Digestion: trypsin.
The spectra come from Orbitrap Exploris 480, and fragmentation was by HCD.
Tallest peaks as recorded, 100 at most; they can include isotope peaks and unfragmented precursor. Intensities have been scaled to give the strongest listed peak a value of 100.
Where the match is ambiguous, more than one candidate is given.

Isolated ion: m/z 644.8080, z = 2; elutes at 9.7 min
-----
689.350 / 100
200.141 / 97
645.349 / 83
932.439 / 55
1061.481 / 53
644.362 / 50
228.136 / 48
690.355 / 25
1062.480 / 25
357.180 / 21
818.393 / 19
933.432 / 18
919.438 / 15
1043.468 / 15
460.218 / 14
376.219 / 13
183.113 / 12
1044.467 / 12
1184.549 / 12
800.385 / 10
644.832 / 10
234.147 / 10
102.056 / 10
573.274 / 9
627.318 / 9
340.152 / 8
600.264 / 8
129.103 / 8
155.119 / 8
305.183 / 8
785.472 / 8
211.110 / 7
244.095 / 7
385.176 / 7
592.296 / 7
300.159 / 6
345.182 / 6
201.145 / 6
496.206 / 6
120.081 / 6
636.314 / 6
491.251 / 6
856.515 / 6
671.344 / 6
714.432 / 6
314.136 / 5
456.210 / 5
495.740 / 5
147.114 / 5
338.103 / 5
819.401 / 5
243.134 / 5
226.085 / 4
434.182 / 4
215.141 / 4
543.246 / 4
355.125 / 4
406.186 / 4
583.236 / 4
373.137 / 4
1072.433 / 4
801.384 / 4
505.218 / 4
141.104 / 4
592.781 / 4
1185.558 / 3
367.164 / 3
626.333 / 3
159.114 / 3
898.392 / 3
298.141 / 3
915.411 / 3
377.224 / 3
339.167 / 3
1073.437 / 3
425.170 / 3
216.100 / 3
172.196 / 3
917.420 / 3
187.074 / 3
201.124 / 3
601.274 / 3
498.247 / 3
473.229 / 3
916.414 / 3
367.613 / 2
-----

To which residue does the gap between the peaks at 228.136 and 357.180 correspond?
The separation is 129.044, consistent with glutamate (E) at residue mass 129.043.

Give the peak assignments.
147.114 is y1 | 234.147 is y2 | 305.183 is y3 | 376.219 is y4 | 491.251 is y5 | 592.296 is y6 | 689.350 is y7 | 345.182 is y7++ | 818.393 is y8 | 932.439 is y9 | 1061.481 is y10 | 228.136 is b2 | 357.180 is b3 | 600.264 is b5 | 129.103 is y1-H2O | 671.344 is y7-H2O | 800.385 is y8-H2O | 915.411 is y9-NH3 | 1043.468 is y10-H2O | 211.110 is b2-NH3 | 339.167 is b3-H2O | 340.152 is b3-NH3 | 583.236 is b5-NH3 | 200.141 is a2 | 187.074 is int DA | 215.141 is int LE-CO | 216.100 is int EN-CO | 226.085 is int EN-H2O | 243.134 is int LE | 244.095 is int EN | 314.136 is int PTD | 355.125 is int ENE-H2O | 373.137 is int ENE | 385.176 is int PTDA | 456.210 is int PTDAA | 543.246 is int PTDAAS | 102.056 is immonium E | 201.145 is a2 13C | 377.224 is y4 13C | 690.355 is y7 13C | 801.384 is y8-H2O 13C | 819.401 is y8 13C | 916.414 is y9-NH3 13C | 917.420 is y9-NH3 13C2 | 1044.467 is y10-H2O 13C | 1062.480 is y10 13C

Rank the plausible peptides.
NLENEPTDAASK, probability 99%

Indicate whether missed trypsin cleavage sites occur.
There are none.

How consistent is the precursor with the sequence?
+5.6 ppm, based on a calculated m/z of 644.8044.

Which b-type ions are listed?
b2, b3 and b5.